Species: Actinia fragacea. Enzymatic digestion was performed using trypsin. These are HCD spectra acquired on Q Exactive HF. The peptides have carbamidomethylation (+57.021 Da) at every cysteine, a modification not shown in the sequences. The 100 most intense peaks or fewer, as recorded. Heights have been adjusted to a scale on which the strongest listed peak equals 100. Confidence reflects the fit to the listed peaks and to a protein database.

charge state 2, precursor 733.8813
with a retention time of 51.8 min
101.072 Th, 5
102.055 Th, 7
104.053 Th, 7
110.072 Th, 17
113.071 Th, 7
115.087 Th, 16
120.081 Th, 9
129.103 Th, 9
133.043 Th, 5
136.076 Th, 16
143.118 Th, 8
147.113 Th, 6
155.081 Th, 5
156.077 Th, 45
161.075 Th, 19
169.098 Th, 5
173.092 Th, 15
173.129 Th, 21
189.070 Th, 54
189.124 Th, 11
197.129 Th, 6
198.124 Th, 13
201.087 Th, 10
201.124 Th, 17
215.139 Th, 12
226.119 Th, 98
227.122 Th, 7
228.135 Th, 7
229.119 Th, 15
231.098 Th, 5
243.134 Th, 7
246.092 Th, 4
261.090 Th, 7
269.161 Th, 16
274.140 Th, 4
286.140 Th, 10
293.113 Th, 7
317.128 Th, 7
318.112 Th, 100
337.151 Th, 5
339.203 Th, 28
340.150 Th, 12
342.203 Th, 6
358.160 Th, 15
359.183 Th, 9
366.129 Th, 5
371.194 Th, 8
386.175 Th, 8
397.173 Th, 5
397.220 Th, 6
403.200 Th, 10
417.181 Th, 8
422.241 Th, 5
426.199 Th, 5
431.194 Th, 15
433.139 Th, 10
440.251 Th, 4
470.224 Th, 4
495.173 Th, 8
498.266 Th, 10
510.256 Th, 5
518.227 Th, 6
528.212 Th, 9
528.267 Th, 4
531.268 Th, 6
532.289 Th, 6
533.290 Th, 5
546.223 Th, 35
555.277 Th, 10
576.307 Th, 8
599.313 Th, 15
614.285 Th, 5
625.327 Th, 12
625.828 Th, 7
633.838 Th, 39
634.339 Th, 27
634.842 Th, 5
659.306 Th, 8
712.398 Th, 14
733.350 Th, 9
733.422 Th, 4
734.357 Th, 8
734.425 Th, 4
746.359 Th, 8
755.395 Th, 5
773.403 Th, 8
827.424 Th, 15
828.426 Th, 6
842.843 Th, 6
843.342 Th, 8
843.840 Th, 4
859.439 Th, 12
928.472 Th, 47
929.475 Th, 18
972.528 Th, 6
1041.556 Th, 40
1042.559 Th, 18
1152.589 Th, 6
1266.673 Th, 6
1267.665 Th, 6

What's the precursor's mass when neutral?
1465.748 Da, the result of (m/z minus 1.00728) times 2.

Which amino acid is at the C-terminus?
Histidine (H)

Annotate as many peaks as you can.
156.08 -> y1 +H, 269.16 -> y2 +L, 397.22 -> y3 +Q, 498.27 -> y4 +T, 599.31 -> y5 +T, 712.40 -> y6 +L, 827.42 -> y7 +D, 928.47 -> y8 +T, 1041.56 -> y9 +I, 1266.67 -> y11 +PQ, 633.84 -> y11^2, 201.09 -> b2 +AE, 426.20 -> b4 +PQ, 1152.59 -> y10-17, 576.31 -> y10-18^2, 625.33 -> y11-17^2, 173.09 -> a2, 339.20 -> internal-PQI, 440.25 -> internal-PQIT, 555.28 -> internal-PQITD, 101.07 -> immonium Q, 102.06 -> immonium E, 110.07 -> immonium H, 625.83 -> y11-17^2 isotope, 634.34 -> y11^2 isotope, 634.84 -> y11^2 2nd isotope, 828.43 -> y7 isotope, 929.48 -> y8 isotope, 1042.56 -> y9 isotope, 1267.67 -> y11 isotope

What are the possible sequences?
AEPQITDLTTQLH
Confidence in the match: 99%
Lower-ranked matches: none

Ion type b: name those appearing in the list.
b2 and b4.

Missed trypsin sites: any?
None were missed.

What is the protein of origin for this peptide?
Major antigen-like (LOC116302485, A0A6P8ILG1, Actinia tenebrosa), residues 2342 to 2354.